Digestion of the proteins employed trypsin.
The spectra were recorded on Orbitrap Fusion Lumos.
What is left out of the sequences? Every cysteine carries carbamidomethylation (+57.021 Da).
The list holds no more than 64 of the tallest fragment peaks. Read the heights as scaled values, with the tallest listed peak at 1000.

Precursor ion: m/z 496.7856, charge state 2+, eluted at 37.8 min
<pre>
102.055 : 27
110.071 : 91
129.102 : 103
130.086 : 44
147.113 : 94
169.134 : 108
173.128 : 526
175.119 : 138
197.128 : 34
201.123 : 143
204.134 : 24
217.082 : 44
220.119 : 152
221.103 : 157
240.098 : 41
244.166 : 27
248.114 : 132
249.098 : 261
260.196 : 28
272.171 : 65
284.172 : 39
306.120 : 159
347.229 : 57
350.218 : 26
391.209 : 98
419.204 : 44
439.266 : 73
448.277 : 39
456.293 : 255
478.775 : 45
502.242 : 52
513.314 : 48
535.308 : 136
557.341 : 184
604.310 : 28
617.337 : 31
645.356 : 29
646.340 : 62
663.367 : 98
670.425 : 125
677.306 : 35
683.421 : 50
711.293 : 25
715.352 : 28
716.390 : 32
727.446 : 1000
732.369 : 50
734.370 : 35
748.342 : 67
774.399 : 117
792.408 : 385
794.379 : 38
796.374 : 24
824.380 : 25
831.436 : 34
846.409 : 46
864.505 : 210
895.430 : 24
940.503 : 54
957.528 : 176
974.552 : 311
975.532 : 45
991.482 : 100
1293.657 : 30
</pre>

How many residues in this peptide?
Length: 9 residues.

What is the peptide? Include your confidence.
QHGLTPLAR
Est. probability: 0.99

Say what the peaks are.
175.119 is y_1, 456.293 is y_4, 557.341 is y_5, 670.425 is y_6, 727.446 is y_7, 864.505 is y_8, 439.266 is y_4-NH3, 248.114 is b_2-H2O, 249.098 is b_2-NH3, 306.120 is b_3-NH3, 419.204 is b_4-NH3, 110.071 is H immonium
Another precursor seems to contribute: SLEQSTSIK (2+), giving 147.113 is y_1, 201.123 is b_2, 260.196 is y_2, 347.229 is y_3, 448.277 is y_4, 535.308 is y_5, 663.367 is y_6, 792.408 is y_7